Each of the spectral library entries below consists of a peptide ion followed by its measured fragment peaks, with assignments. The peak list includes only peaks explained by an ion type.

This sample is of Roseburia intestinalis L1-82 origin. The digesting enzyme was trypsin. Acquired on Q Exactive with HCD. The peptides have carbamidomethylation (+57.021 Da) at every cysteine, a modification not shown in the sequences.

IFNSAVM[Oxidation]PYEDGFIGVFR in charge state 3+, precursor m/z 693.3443
Peak: 143.118 / 7 int AV-CO
Peak: 171.113 / 6 int AV
Peak: 175.119 / 30 y1
Peak: 202.082 / 15 int NS
Peak: 233.128 / 80 int PY-CO
Peak: 233.165 / 62 a2
Peak: 240.134 / 8 int SAV-H2O
Peak: 245.076 / 5 int ED
Peak: 245.095 / 8 int M[Oxidation]P
Peak: 247.111 / 9 int VM[Oxidation]
Peak: 258.145 / 11 int SAV
Peak: 261.123 / 28 int PY
Peak: 261.159 / 28 b2
Peak: 262.118 / 12 int FN
Peak: 273.119 / 24 int NSA
Peak: 305.161 / 19 y2-NH3
Peak: 318.148 / 8 int AVM[Oxidation]
Peak: 322.187 / 18 y2
Peak: 331.140 / 7 int FNS-H2O
Peak: 349.150 / 6 int FNS
Peak: 372.188 / 17 int NSAV
Peak: 375.202 / 11 b3
Peak: 390.165 / 20 int PYE
Peak: 405.180 / 10 int SAVM[Oxidation]
Peak: 420.188 / 7 int FNSA
Peak: 421.256 / 11 y3
Peak: 461.250 / 6 y4-NH3
Peak: 478.277 / 100 y4
Peak: 505.194 / 15 int PYED
Peak: 515.261 / 7 b5-H2O
Peak: 533.272 / 11 b5
Peak: 562.214 / 8 int PYEDG
Peak: 591.361 / 42 y5
Peak: 615.317 / 9 b6-NH3
Peak: 632.344 / 14 b6
Peak: 650.322 / 6 y11²⁺
Peak: 715.378 / 6 b7-CH4SO
Peak: 738.428 / 17 y6
Peak: 762.349 / 11 b7-NH3
Peak: 779.371 / 11 b7
Peak: 795.450 / 68 y7
Peak: 910.478 / 62 y8
Peak: 1021.511 / 12 y9-H2O
Peak: 1039.521 / 70 y9
Peak: 1202.585 / 13 y10
Peak: 1281.630 / 5 y11-H2O
Peak: 1299.638 / 62 y11
Peak: 1446.672 / 5 y12
Confidence: 0.99

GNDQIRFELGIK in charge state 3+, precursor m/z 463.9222
Peak: 101.071 / 8 Imm-Q
Peak: 102.055 / 13 Imm-E
Peak: 120.081 / 69 Imm-F
Peak: 129.102 / 71 y1-H2O
Peak: 130.086 / 77 y1-NH3
Peak: 144.077 / 8 a2
Peak: 147.113 / 100 y1
Peak: 155.045 / 44 b2-NH3
Peak: 172.072 / 37 b2
Peak: 244.093 / 10 int DQ
Peak: 260.197 / 10 y2
Peak: 269.088 / 21 b3-H2O
Peak: 270.072 / 17 b3-NH3
Peak: 277.118 / 9 int FE
Peak: 287.098 / 31 b3
Peak: 317.218 / 27 y3
Peak: 398.131 / 8 b4-NH3
Peak: 430.302 / 26 y4
Peak: 431.761 / 45 y7²⁺
Peak: 433.219 / 6 int RFE
Peak: 488.303 / 45 y8²⁺
Peak: 543.820 / 15 y9-NH3²⁺
Peak: 546.303 / 6 int IRFE
Peak: 552.332 / 21 y9²⁺
Peak: 609.846 / 51 y10²⁺
Peak: 658.352 / 8 y11-NH3²⁺
Peak: 658.856 / 8 y11-NH3²⁺+i
Peak: 706.414 / 10 y6
Confidence: 0.99

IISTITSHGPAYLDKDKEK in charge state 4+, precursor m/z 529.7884
Peak: 147.113 / 10 y1
Peak: 161.092 / 16 int ST-CO
Peak: 171.076 / 6 int ST-H2O
Peak: 173.128 / 5 int IS-CO
Peak: 187.144 / 17 int TI-CO
Peak: 189.087 / 22 int ST
Peak: 195.088 / 7 int HG
Peak: 197.128 / 3 int TI-H2O
Peak: 199.180 / 100 a2
Peak: 201.123 / 5 int IS
Peak: 215.139 / 10 int TI
Peak: 225.098 / 11 int SH
Peak: 226.118 / 7 int GPA
Peak: 227.175 / 22 b2
Peak: 244.129 / 6 int DK
Peak: 258.144 / 8 y2-H2O
Peak: 276.155 / 7 y2
Peak: 282.120 / 3 int SHG
Peak: 284.160 / 21 int IST-H2O
Peak: 302.171 / 4 int IST
Peak: 308.135 / 4 int TSH-H2O
Peak: 324.189 / 4 y5²⁺
Peak: 326.146 / 7 int TSH
Peak: 383.167 / 5 int TSHG
Peak: 403.218 / 4 int STIT
Peak: 404.250 / 13 y3
Peak: 438.245 / 3 y7²⁺
Peak: 472.241 / 4 int LDKD
Peak: 501.267 / 3 y4-H2O
Peak: 519.277 / 10 y4
Peak: 567.964 / 3 y15³⁺
Peak: 568.300 / 4 y15³⁺+i
Peak: 603.822 / 3 y10²⁺
Peak: 630.659 / 8 y17³⁺
Peak: 632.332 / 11 y11²⁺
Peak: 647.372 / 15 y5
Peak: 691.856 / 4 y12-H2O²⁺
Peak: 700.861 / 18 y12²⁺
Peak: 744.378 / 14 y13²⁺
Peak: 762.398 / 18 y6
Peak: 785.895 / 6 y14-H2O²⁺
Peak: 794.901 / 31 y14²⁺
Peak: 842.442 / 4 y15-H2O²⁺
Peak: 851.443 / 16 y15²⁺
Peak: 875.483 / 9 y7
Peak: 901.967 / 7 y16²⁺
Peak: 945.485 / 7 y17²⁺
Peak: 1038.546 / 6 y8
Peak: 1206.635 / 11 y10
Peak: 1263.658 / 16 y11
Confidence: 0.99

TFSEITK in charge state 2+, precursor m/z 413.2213
Peak: 60.045 / 2 Imm-S
Peak: 74.061 / 41 a1
Peak: 84.045 / 8 Imm-E-H2O
Peak: 84.081 / 16 Imm-K-NH3
Peak: 86.097 / 20 Imm-L/I
Peak: 102.055 / 3 Imm-E
Peak: 120.081 / 32 Imm-F
Peak: 129.102 / 18 y1-H2O
Peak: 130.086 / 9 y1-NH3
Peak: 147.113 / 15 y1
Peak: 189.087 / 3 int SE-CO
Peak: 215.139 / 5 int IT
Peak: 217.082 / 12 int SE
Peak: 221.128 / 100 a2
Peak: 230.150 / 6 y2-H2O
Peak: 235.108 / 2 int FS
Peak: 243.134 / 1 int EI
Peak: 248.160 / 29 y2
Peak: 249.123 / 7 b2
Peak: 330.166 / 5 int SEI
Peak: 346.138 / 2 int FSE-H2O
Peak: 361.244 / 9 y3
Peak: 364.150 / 3 int FSE
Peak: 431.213 / 4 int SEIT
Peak: 490.285 / 3 y4
Peak: 577.319 / 32 y5
Peak: 724.383 / 3 y6
Confidence: 0.99

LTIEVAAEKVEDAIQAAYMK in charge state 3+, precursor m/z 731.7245
Peak: 171.113 / 11 int VA
Peak: 187.144 / 91 a2
Peak: 197.128 / 38 b2-H2O
Peak: 201.087 / 8 int AE
Peak: 201.123 / 19 int EV-CO
Peak: 215.139 / 100 b2
Peak: 229.118 / 15 int EV
Peak: 240.134 / 28 int EK-H2O
Peak: 242.150 / 14 int IQ
Peak: 243.134 / 54 int IE
Peak: 258.145 / 11 int EK
Peak: 271.140 / 8 int QAA
Peak: 272.124 / 11 int AAE
Peak: 278.153 / 35 y2
Peak: 282.144 / 10 int EVA-H2O
Peak: 300.155 / 14 int EVA
Peak: 306.145 / 8 int AAY
Peak: 310.212 / 43 b3-H2O
Peak: 326.171 / 8 int TIE-H2O
Peak: 329.181 / 8 int AEK
Peak: 342.202 / 17 int IEV
Peak: 344.181 / 22 int TIE
Peak: 357.213 / 8 int EKV
Peak: 371.192 / 15 int EVAA
Peak: 400.218 / 7 int AAEK
Peak: 428.250 / 8 int AEKV
Peak: 439.255 / 7 b4-H2O
Peak: 441.217 / 34 y3
Peak: 443.250 / 9 int TIEV
Peak: 457.265 / 18 b4
Peak: 512.254 / 24 y4
Peak: 583.291 / 31 y5
Peak: 683.855 / 12 y12²⁺
Peak: 694.324 / 13 y6-NH3
Peak: 711.348 / 32 y6
Peak: 783.893 / 9 y14²⁺
Peak: 819.413 / 22 y15²⁺
Peak: 824.432 / 15 y7
Peak: 868.947 / 17 y16²⁺
Peak: 869.449 / 22 y16²⁺+i
Peak: 895.470 / 19 y8
Peak: 933.468 / 17 y17²⁺
Peak: 933.970 / 22 y17²⁺+i
Peak: 990.009 / 13 y18²⁺
Peak: 1010.496 / 21 y9
Peak: 1139.539 / 45 y10
Peak: 1238.608 / 36 y11
Peak: 1366.704 / 15 y12
Peak: 1495.744 / 8 y13
Confidence: 0.99